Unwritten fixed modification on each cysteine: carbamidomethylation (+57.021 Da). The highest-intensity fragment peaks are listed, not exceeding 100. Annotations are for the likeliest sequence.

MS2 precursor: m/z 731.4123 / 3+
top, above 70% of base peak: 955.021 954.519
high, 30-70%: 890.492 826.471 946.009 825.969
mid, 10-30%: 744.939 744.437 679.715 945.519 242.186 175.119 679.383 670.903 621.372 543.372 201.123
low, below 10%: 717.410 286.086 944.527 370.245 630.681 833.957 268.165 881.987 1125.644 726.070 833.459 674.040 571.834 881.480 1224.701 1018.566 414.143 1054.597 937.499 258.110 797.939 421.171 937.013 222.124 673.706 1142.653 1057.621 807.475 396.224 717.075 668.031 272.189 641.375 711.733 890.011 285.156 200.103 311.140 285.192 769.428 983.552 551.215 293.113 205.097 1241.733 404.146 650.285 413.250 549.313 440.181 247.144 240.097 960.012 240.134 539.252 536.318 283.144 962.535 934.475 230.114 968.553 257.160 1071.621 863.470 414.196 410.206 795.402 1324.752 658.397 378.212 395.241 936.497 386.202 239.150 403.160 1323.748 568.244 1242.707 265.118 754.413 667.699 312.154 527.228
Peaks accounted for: y1 = 175.119; internal QE-CO = 230.114; internal QE-H2O = 240.097; internal FV = 247.144; internal KQ = 257.160; internal QE = 258.110; internal EY-CO = 265.118; b2-NH3 = 268.165; y4²⁺ = 272.189; internal YF-CO = 283.144; b2 = 285.192; internal EY = 293.113; internal YF = 311.140; internal KQE = 386.202; b3-H2O = 395.241; b3-NH3 = 396.224; internal QEY-H2O = 403.160; internal YFV = 410.206; b3 = 413.250; internal QEY = 421.171; internal EYF = 440.181; y9²⁺ = 536.318; internal EYFV = 539.252; y4 = 543.372; y10²⁺ = 571.834; y11²⁺ = 621.372; y5-NH3 = 641.375; y5 = 658.397; y12²⁺ = 670.903; y17³⁺ = 679.383; y17³⁺ M+1 = 679.715; y13²⁺ = 744.437; y13²⁺ M+1 = 744.939; y6-NH3 = 769.428; y14²⁺ = 825.969; y14²⁺ M+1 = 826.471; y15-H2O²⁺ = 881.480; y15-H2O²⁺ M+1 = 881.987; y15²⁺ = 890.492; y16-H2O²⁺ = 945.519; y16-NH3²⁺ = 946.009; y16²⁺ = 954.519; y16²⁺ M+1 = 955.021; y17²⁺ = 1018.566; y9-NH3 = 1054.597; y9 = 1071.621; y10-NH3 = 1125.644; y10 = 1142.653; y11-NH3 = 1224.701; y11 = 1241.733
Candidate peptides: {"(+43.01)-LKQEYFVVAATLQDVIRR": "very likely"}
Observed mass: 2191.215 Da
Order taken from the database: A10-Q13, V15-R17

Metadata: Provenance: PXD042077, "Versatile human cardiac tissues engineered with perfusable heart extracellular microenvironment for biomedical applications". The specimen is from Sus scrofa domesticus. The proteins had been digested by trypsin. Acquired on Q Exactive HF with HCD.